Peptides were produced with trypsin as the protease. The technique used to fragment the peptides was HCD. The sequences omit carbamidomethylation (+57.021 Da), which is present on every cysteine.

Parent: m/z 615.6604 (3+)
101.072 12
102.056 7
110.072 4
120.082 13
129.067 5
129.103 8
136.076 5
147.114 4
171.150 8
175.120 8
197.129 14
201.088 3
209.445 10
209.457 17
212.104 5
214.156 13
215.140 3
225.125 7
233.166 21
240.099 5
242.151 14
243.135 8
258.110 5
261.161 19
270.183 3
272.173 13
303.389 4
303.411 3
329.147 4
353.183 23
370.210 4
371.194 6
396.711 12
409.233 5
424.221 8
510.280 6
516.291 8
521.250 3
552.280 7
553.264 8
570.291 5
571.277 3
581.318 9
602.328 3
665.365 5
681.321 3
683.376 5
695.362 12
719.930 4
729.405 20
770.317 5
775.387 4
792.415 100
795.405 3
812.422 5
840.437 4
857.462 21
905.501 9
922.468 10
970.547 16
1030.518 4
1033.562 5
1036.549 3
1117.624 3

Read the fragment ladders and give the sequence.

The precursor ion at m/z 615.6604 carries charge 3+, so its neutral mass is 1843.959 Da.

The y series is read from the C-terminus and starts from water plus a proton (19.018):
y1 175.120: +156.102 = R
y2 272.173: +97.053 = P
y3 409.233: +137.060 = H
y4 510.280: +101.047 = T
y5 581.318: +71.038 = A
y6 695.362: +114.044 = N
y7 792.415: +97.053 = P
y8 905.501: +113.086 = L/I
y9 1033.562: +128.061 = Q
Beyond the last y ion, up to the whole peptide (MH+): 811.40 = a gap of unknown composition

b series, N-terminal end first, starting from the mass of a proton (1.007):
b2 242.151: +241.144 = a mass that would fit L/I + Q
b3 370.210: +128.059 = Q
b5 570.291: +200.081 = a mass that would fit A + E
b6 683.376: +113.085 = L/I
b7 812.422: +129.046 = E

From these steps alone: <gap 241.144>Q<gap 200.081>LEQLPNATHPR. Any L could be I.

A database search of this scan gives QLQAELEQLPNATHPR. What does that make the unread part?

241.144: QL, 241.143 by calculation
200.081: AE, 200.080 by calculation
Calculated mass 1843.954 Da; observed 1843.959 Da.

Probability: 99%
Ion assignments: 101.072 -> a1, 102.056 -> imm E, 110.072 -> imm H, 175.120 -> y1, 201.088 -> int(AE), 212.104 -> int(PN), 214.156 -> a2, 215.140 -> int(EL-CO), 225.125 -> b2-NH3, 240.099 -> int(EQ-H2O), 242.151 -> b2, 243.135 -> int(EL), 258.110 -> int(EQ), 272.173 -> y2, 329.147 -> int(QAE), 353.183 -> b3-NH3, 370.210 -> b3, 371.194 -> int(LEQ), 396.711 -> y7²⁺, 409.233 -> y3, 424.221 -> b4-NH3, 510.280 -> y4, 521.250 -> int(PNATH), 552.280 -> b5-H2O, 553.264 -> b5-NH3, 570.291 -> b5, 581.318 -> y5, 665.365 -> b6-H2O, 683.376 -> b6, 695.362 -> y6, 775.387 -> y7-NH3, 792.415 -> y7, 812.422 -> b7, 905.501 -> y8, 922.468 -> b8-H2O, 1033.562 -> y9
Probably co-isolated: LFIQNVQNVR/2 at m/z 615.85, with 261.161 -> b2, 516.291 -> y4, 729.405 -> y6, 857.462 -> y7, 970.547 -> y8, 1117.624 -> y9